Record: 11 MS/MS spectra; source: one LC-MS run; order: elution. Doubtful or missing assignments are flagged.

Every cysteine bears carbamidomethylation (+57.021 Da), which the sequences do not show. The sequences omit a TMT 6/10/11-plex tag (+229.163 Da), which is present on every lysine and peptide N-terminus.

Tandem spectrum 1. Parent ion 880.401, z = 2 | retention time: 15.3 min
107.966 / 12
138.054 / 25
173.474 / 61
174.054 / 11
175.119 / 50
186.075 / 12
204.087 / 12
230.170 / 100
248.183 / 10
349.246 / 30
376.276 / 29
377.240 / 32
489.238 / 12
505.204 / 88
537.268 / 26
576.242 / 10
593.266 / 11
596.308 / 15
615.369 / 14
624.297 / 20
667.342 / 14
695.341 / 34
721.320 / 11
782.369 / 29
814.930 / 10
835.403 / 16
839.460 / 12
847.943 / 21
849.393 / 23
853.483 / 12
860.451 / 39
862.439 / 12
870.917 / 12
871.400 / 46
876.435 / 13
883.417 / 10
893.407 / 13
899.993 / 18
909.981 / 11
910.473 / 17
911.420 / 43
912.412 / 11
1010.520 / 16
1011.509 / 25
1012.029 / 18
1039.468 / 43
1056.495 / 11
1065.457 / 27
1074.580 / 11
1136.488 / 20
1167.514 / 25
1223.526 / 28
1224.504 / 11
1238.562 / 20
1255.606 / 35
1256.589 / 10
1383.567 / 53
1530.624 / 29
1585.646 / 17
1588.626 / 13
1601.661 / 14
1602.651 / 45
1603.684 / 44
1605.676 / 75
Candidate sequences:
1) FCSASEQQAW[+31.9898]ER (prob. 0.85)
Interpreted peaks: y1 175.12, intact tag 230.17, a1 349.25, b1 377.24, y3-NH3 505.20, b2 537.27, y4-NH3 576.24, y4 593.27, a3 596.31, b3 624.30, a4 667.34, b4 695.34, y5 721.32, b5 782.37, y6 849.39, precursor-H2O++ 871.40, a6 883.42, b6-H2O 893.41, b6 911.42, b7 1039.47, y8 1065.46, y9 1136.49, b8 1167.51, y10 1223.53, b9 1238.56, y11 1383.57

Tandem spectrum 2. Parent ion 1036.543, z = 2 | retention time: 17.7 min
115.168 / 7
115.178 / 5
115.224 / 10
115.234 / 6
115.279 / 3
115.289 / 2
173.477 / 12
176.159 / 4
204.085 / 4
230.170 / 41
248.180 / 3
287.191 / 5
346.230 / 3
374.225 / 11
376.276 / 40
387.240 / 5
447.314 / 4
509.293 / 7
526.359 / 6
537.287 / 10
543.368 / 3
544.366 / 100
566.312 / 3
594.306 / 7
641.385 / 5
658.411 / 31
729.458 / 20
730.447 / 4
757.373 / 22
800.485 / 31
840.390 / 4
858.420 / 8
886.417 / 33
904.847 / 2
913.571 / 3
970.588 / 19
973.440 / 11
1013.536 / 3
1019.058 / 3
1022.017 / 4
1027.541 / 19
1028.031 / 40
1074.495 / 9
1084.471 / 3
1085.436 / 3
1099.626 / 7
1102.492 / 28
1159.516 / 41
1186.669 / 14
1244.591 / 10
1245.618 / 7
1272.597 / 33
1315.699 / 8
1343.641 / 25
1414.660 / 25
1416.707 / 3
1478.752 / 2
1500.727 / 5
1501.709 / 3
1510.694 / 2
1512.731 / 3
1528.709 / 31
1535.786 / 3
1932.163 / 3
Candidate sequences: no confident match

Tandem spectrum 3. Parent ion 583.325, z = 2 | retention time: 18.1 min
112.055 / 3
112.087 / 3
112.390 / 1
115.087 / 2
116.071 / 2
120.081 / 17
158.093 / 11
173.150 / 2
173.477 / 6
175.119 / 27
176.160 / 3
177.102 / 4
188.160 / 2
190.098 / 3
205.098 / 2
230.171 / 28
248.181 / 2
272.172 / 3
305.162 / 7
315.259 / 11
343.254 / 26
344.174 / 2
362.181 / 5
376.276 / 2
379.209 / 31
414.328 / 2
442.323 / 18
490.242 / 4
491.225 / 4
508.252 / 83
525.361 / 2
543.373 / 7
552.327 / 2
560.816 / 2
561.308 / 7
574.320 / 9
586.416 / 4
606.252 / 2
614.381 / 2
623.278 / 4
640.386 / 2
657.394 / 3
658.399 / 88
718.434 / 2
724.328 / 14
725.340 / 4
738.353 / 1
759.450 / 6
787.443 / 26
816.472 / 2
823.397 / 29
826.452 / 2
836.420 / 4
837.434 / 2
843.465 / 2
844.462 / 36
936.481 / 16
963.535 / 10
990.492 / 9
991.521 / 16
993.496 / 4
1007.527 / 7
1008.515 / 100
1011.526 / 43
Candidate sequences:
1) LVTDEGFR (prob. 0.99)
Interpreted peaks: immonium R-NH3 112.09, immonium F 120.08, y1-NH3 158.09, y1 175.12, int(GF-CO) 177.10, int(GF) 205.10, intact tag 230.17, y2-NH3 305.16, a1 315.26, b1 343.25, y3-NH3 362.18, y3 379.21, a2 414.33, b2 442.32, y4-H2O 490.24, y4-NH3 491.23, y4 508.25, b3-H2O 525.36, b3 543.37, precursor-H2O++ 574.32, y5-NH3 606.25, y5 623.28, b4-H2O 640.39, b4 658.40, y6 724.33, a5 759.45, b5 787.44, a6 816.47, y7 823.40, b6-H2O 826.45, b6 844.46

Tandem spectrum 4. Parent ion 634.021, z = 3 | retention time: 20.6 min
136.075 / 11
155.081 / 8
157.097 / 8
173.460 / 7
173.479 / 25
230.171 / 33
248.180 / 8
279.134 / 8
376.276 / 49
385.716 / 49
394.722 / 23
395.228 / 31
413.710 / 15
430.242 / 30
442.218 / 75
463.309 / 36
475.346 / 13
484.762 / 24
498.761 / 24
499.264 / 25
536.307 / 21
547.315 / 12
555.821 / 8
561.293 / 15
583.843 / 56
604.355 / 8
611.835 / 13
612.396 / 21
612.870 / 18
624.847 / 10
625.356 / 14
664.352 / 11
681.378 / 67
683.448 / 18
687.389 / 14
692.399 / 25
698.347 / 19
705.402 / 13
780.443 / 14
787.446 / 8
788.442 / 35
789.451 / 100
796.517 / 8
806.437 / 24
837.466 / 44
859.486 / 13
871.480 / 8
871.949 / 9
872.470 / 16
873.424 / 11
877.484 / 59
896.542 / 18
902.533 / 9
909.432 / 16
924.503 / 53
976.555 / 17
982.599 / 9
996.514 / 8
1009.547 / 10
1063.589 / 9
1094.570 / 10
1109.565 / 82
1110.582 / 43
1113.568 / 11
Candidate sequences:
1) EMAHQGLLPGVCK picked at isotope +2 (prob. 0.99)
Interpreted peaks: intact tag 230.17, y1 376.28, y5++ 395.23, b5++ 413.71, b6++ 442.22, b7++ 498.76, b7++ iso1 499.26, y2 536.31, b3 561.29, y4 692.40, b4 698.35, y5 789.45, y6 902.53, b7 996.51

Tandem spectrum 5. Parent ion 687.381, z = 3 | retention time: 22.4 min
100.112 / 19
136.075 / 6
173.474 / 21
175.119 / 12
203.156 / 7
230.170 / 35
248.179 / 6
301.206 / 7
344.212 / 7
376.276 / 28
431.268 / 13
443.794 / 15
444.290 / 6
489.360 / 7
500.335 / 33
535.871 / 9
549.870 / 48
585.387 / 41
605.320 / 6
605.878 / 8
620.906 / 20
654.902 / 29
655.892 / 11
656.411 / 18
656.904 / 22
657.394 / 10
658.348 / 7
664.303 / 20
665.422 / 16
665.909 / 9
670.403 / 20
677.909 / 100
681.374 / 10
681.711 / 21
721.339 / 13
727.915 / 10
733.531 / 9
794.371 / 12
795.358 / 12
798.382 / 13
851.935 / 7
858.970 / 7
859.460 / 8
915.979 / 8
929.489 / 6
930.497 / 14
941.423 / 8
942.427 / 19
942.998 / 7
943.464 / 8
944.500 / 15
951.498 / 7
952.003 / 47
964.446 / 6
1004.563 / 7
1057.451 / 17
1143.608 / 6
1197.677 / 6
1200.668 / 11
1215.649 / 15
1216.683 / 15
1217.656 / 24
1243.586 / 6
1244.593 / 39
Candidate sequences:
1) NFDDENLIDKK, carrying a sodium ion in place of a proton (+21.982 Da) at an undetermined site (prob. 0.40)
Interpreted peaks: intact tag 230.17, b1 344.21, y1 376.28, y6++ 605.88, y7++ 670.40, precursor-H2O+++ 681.37, precursor-NH3+++ 681.71, b4 721.34, y8++ 727.92, y2 733.53, y10++ 858.97

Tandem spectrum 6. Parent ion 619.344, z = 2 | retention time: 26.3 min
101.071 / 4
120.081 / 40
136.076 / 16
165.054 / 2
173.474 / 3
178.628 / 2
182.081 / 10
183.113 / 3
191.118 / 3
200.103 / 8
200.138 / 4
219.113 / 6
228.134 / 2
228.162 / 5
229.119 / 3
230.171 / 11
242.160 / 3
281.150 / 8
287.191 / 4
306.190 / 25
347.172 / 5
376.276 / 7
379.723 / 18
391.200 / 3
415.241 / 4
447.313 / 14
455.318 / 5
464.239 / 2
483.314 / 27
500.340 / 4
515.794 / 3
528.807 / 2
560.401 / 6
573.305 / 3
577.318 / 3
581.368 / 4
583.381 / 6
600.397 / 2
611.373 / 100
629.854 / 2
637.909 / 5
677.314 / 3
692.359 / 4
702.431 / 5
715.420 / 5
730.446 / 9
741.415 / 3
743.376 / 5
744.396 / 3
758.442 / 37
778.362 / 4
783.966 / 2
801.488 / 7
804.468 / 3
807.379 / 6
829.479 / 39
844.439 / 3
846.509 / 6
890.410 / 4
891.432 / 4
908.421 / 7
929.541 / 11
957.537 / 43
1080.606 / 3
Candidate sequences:
1) GPVQFAQVY (prob. 0.99)
Interpreted peaks: immonium Q 101.07, immonium F 120.08, immonium Y 136.08, y1 182.08, int(FA-CO) 191.12, int(AQ) 200.10, int(VQ-CO) 200.14, int(FA) 219.11, int(VQ) 228.13, intact tag 230.17, y2 281.15, b1 287.19, int(QFA) 347.17, y3-H2O 391.20, a3 455.32, b3 483.31, a4 583.38, b4 611.37, a5 730.45, b5-NH3 741.42, b5 758.44, a6 801.49, b6 829.48, a7 929.54, b7 957.54

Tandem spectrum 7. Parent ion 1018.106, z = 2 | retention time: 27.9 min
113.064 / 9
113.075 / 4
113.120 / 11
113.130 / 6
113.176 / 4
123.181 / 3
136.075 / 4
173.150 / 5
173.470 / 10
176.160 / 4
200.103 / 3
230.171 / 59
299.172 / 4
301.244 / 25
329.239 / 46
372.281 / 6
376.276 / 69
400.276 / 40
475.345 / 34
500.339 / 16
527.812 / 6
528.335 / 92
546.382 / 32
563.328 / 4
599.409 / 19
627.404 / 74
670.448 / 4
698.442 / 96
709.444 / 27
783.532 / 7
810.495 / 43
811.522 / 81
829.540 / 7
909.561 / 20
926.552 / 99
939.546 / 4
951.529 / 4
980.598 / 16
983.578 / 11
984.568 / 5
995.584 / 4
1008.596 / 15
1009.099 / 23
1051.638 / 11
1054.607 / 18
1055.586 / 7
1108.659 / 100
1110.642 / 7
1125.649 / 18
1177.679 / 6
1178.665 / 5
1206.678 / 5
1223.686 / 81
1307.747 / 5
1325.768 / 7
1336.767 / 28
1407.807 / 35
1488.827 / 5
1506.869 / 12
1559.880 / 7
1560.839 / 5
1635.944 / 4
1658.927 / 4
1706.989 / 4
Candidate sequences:
1) VAQVALN[+0.9840]GAAVTYAVK picked at isotope +1 (prob. 0.90)
Interpreted peaks: immonium Y 136.08, int(AQ) 200.10, intact tag 230.17, int(AQV) 299.17, a1 301.24, b1 329.24, a2 372.28, y1 376.28, b2 400.28, y2 475.35, a3 500.34, b3 528.34, y3 546.38, a4 599.41, b4 627.40, a5 670.45, b5 698.44, y4 709.44, a6 783.53, y5 810.50, b6 811.52, y6 909.56, b7 926.55, y7 980.60, b8 983.58, precursor-H2O++ 1008.60, precursor-NH3++ 1009.10, y8 1051.64, b9 1054.61, y9 1108.66, b10 1125.65, y10 1223.69, b12-H2O 1307.75, b12 1325.77, y11 1336.77, y12 1407.81, b13 1488.83, y13 1506.87, b15 1658.93

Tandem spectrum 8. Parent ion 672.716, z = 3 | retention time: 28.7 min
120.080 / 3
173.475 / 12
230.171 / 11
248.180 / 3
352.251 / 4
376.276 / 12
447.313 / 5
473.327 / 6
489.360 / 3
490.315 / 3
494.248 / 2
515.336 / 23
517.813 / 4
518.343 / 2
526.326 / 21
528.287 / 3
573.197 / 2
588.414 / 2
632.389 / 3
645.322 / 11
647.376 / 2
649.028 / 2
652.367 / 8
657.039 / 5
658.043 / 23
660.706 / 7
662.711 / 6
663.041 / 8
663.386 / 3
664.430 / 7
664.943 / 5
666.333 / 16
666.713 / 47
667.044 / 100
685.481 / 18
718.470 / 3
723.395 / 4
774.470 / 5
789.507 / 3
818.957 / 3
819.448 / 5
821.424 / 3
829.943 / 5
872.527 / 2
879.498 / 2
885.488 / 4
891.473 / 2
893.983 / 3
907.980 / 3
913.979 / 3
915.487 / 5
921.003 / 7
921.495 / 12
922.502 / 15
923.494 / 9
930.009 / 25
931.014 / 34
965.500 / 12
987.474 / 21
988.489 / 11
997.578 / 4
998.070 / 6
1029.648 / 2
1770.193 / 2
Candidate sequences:
1) SSFLWDSTRPVLK with a sodium ion in place of a proton (+21.982 Da); the site is not settled (prob. 0.30)
Interpreted peaks: immonium F 120.08, intact tag 230.17, y1 376.28, y2 489.36, y7++ 515.34, b9++ 666.33, precursor-H2O+++ 666.71, precursor-NH3+++ 667.04, y4 685.48, b6 987.47

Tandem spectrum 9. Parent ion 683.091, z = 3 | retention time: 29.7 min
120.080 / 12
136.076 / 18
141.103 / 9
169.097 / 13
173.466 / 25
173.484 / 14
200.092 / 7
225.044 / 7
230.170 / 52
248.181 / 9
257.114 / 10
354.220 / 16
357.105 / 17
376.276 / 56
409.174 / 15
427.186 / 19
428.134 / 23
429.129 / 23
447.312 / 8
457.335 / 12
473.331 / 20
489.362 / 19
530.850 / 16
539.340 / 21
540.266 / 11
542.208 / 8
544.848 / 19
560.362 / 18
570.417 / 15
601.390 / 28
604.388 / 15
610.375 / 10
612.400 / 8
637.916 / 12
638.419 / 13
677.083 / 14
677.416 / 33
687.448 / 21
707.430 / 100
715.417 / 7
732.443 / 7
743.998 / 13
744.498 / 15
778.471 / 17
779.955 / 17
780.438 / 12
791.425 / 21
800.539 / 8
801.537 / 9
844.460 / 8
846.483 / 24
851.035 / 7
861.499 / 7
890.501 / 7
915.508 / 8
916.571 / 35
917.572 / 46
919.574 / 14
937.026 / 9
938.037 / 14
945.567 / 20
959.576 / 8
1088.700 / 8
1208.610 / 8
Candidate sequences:
1) KLW[+31.9898]GIINQDLK (prob. 0.85)
Interpreted peaks: intact tag 230.17, y1 376.28, y2 489.36, b5++ 544.85, b6++ 601.39, y3 604.39, precursor-H2O+++ 677.08, precursor-NH3+++ 677.42, y4-NH3 715.42, y4 732.44, b9++ 779.96, y5 846.48, y6 959.58, b5 1088.70

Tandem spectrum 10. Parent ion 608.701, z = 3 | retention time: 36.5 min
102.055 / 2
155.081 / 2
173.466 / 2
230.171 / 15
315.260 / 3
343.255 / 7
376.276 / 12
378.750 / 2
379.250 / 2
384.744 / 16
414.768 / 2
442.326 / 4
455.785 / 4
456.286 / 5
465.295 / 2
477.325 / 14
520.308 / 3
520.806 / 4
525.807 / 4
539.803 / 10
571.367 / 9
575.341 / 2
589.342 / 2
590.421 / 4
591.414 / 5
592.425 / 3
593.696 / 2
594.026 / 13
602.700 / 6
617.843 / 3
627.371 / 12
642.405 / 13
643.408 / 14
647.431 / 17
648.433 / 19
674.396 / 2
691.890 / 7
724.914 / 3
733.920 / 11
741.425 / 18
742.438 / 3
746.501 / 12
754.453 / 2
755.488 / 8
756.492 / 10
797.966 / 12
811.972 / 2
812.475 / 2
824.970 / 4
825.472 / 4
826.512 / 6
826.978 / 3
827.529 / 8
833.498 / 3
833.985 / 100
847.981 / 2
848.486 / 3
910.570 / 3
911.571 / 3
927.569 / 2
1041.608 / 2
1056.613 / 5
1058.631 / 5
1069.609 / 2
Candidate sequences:
1) LVEAIATEVGLTK plus a sodium ion in place of a proton (+21.982 Da), site not determined (prob. 0.90)
Interpreted peaks: immonium E 102.06, intact tag 230.17, a1 315.26, b1 343.26, y1 376.28, b2 442.33, y2 477.33, b3 571.37, precursor-H2O+++ 602.70, y10++ 627.37, b4 642.41, y4 647.43, y11++ 691.89, y12++ 741.43, y5 746.50, b5 755.49, b7 927.57, y8 1069.61

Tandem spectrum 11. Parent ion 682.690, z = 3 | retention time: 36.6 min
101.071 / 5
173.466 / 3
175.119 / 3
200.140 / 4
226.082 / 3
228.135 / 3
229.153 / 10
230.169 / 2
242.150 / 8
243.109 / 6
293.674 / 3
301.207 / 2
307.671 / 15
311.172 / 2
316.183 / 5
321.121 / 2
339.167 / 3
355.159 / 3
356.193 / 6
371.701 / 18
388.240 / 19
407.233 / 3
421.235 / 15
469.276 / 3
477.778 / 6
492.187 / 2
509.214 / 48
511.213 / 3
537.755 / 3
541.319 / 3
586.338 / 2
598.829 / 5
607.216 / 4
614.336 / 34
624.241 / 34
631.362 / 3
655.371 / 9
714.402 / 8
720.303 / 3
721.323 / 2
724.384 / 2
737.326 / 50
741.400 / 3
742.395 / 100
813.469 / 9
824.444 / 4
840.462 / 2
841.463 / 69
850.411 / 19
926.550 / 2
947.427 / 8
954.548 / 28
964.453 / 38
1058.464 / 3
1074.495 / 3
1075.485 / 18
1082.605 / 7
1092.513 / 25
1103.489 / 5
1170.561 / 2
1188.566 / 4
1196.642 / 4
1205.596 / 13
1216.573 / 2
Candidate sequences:
1) ASPEQVLQNLLDGNM[+31.9898]R (prob. 0.90)
Interpreted peaks: immonium Q 101.07, y1 175.12, int(QV-CO) 200.14, int(QV) 228.14, intact tag 230.17, int(LQ) 242.15, int(QN) 243.11, b1 301.21, y2-NH3 321.12, int(PEQ) 355.16, int(LQN) 356.19, b2 388.24, int(QVLQ) 469.28, y4-NH3 492.19, y4 509.21, y9-H2O++ 537.76, a4 586.34, y5-NH3 607.22, b4 614.34, y5 624.24, a5 714.40, y6-NH3 720.30, b5-H2O 724.38, y6 737.33, b5 742.40, a6 813.47, b6-NH3 824.44, b6 841.46, y7 850.41, a7 926.55, y8-NH3 947.43, b7 954.55, y8 964.45, y9-H2O 1074.50, y9-NH3 1075.49, b8 1082.61, y9 1092.51, y10-NH3 1188.57, b9 1196.64, y10 1205.60

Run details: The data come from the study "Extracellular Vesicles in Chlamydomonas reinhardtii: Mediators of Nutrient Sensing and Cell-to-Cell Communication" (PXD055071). The sample comes from Chlamydomonas reinhardtii. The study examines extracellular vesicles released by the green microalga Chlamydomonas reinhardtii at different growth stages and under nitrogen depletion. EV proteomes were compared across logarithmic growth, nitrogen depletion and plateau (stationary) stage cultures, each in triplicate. The proteins underwent trypsin digestion. Recorded with HCD fragmentation (instrument: Orbitrap Fusion).